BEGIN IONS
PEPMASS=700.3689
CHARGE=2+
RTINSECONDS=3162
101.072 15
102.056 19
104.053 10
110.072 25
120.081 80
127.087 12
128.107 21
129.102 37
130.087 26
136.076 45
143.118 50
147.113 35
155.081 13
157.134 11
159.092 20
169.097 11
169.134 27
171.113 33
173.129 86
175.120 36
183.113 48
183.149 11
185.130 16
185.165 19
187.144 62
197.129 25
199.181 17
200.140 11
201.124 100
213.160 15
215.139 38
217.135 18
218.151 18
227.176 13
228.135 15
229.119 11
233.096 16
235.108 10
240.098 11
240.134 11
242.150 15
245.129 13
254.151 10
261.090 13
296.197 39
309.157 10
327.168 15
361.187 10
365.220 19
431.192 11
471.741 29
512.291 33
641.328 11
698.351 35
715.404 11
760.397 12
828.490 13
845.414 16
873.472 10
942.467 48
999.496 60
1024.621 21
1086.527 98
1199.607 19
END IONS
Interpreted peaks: y1 147.113 | y2 218.151 | y3 365.220 | y4 512.291 | y5 641.328 | y6 698.351 | y7 845.414 | y8 942.467 | y8^2 471.741 | y9 999.496 | y10 1086.527 | y11 1199.607 | b2 201.124 | y1-18 129.102 | y1-17 130.087 | y2-18 200.140 | b2-18 183.113 | b3-18 296.197 | a2 173.129 | internal GP-28 127.087 | internal GP 155.081 | internal TI-28 187.144 | internal TI-18 197.129 | internal TI 215.139 | internal PF-28 217.135 | internal PF 245.129 | internal PFGE 431.192 | imm. E 102.056 | imm. F 120.081
Peptide: VTISGPFGEFFAK
How sure: very strong, 99%
Could also be: none found
Backbone bonds with an ion: 11 of 12 | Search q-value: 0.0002 | Measured neutral mass: 1398.723 Da

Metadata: The digest was prepared with trypsin. Run on Q Exactive.